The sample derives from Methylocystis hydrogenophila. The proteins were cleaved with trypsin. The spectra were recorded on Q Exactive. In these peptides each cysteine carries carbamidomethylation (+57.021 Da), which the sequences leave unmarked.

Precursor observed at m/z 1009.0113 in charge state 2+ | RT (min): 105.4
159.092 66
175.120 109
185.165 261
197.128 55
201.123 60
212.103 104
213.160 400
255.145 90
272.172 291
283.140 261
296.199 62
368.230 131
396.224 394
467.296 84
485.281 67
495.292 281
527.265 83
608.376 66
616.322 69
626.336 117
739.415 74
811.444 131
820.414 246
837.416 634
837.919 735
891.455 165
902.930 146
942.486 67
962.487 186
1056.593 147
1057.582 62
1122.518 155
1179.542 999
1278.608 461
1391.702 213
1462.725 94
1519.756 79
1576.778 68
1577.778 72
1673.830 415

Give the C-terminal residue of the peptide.
R = arginine.

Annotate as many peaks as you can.
y1 175.120, a2 185.165, VP internal 197.128, PGG internal 212.103, b2 213.160, y2-NH3 255.145, y2 272.172, PGGA internal 283.140, PGGAL internal 396.224, y4 485.281, PGGALV internal 495.292, y5 616.322, b7 626.336, b8 739.415, y7 820.414, y17++ 837.416, y17++ isotope 837.919, y8 891.455, y18++ 902.930, y9 962.487, y10 1122.518, y11 1179.542, y12 1278.608, y13 1391.702, y14 1462.725, y15 1519.756, y16 1576.778, y16 isotope 1577.778, y17 1673.830

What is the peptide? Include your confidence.
LVMPGGALVGCAAGFMNVPR
Est. probability: 0.99
Could also be: none close

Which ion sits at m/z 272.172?
That peak, m/z 272.172, is y2: the last 2 residues (PR), charge 1+.

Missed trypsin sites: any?
None were missed.

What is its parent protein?
Electron transfer flavoprotein-ubiquinone oxidoreductase (F7D13_14670, A0ABX6EK98, Methylocystis rosea), residues 319 to 338 (not unique: other genes encoding it, 1).

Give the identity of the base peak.
The peak at m/z 1179.542 is the ion y11, which here means the last 11 residues (GCAAGFMNVPR), charge 1+.